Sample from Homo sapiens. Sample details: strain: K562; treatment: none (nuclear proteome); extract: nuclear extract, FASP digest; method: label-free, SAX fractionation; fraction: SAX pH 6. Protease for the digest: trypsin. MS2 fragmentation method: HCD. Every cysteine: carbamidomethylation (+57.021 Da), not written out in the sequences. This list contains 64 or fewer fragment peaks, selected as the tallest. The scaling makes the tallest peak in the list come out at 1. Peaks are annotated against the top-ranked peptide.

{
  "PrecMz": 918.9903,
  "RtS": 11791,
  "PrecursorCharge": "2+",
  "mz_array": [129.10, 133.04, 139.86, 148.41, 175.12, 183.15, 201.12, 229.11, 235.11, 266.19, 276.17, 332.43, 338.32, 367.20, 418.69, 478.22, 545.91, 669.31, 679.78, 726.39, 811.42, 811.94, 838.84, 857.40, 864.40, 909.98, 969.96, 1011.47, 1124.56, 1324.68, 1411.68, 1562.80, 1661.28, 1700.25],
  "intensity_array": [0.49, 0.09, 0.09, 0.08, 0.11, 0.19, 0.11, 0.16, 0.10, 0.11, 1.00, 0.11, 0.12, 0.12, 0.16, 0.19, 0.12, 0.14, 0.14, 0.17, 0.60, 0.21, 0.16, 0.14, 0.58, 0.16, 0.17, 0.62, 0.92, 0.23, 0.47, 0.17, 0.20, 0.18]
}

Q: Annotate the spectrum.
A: {"y1": 175.12, "internal LS": 201.12, "internal FS": 235.11, "y2": 276.17, "y4": 478.22, "y15^2": 811.42, "y8": 864.40, "precursor-H2O^2": 909.98, "y9": 1011.47, "y10": 1124.56, "y12": 1324.68}

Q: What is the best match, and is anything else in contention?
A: KSPLSSILFSALDSDTR
Probability correct: 0.99

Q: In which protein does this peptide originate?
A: KAT8 regulatory NSL complex subunit 1 (KANSL1, Q7Z3B3), residues 267 to 283.

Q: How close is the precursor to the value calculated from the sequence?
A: The calculated m/z equals 918.9887; accordingly, the error equals +1.7 ppm.

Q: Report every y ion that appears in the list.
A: y1, y2, y4, y8, y9, y10, y12 and y15.